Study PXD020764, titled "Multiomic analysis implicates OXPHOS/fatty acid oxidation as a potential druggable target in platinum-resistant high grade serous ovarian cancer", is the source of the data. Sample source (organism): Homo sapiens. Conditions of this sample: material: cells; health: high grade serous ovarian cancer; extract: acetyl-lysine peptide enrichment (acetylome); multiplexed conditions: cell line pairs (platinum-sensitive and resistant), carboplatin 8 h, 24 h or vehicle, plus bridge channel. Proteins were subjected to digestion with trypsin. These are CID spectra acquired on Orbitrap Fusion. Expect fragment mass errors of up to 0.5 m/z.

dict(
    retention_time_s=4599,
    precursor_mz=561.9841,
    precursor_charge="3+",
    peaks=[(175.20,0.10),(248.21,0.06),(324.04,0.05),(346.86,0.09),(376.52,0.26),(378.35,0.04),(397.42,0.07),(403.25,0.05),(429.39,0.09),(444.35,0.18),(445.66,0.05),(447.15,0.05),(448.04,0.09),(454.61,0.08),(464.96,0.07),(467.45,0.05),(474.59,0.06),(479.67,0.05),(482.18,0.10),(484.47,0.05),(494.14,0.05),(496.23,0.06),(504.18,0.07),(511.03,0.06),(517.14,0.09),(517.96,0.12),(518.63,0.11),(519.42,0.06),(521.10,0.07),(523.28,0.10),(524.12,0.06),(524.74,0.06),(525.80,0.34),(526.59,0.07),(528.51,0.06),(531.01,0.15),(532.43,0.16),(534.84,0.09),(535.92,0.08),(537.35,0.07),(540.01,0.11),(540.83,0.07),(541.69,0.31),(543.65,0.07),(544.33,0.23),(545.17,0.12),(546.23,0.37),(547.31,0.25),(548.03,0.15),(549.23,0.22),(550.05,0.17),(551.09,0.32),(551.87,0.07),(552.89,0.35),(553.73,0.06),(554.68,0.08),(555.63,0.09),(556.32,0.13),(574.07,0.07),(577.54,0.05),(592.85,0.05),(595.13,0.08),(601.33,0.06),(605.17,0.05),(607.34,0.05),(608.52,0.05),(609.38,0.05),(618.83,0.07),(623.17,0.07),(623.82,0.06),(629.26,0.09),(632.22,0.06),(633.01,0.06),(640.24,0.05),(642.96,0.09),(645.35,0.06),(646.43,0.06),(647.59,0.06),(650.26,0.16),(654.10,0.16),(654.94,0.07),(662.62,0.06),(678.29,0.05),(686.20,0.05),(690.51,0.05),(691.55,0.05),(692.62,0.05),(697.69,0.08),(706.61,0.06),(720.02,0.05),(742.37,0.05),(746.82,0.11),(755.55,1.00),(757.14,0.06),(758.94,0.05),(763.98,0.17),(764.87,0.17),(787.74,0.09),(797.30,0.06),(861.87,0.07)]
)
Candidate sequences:
* [TMT6plex]-RLFLQFTTGTDR: secure, 99%
Modifications: a TMT 6/10/11-plex tag on the N-terminus; Elemental formula: C73[13C]4H123N20[15N]O21; Calculated monoisotopic mass: 1682.9307 Da; Bonds covered: 6 of 11; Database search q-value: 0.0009; Organism: Homo sapiens
Peak identities:
175.20	y1
448.04	y4
549.23	y5
650.26	y6
797.30	y7
646.43	b3
444.35	b5++
517.96	b6++
755.55	b11++
556.32	precursor-H2O+++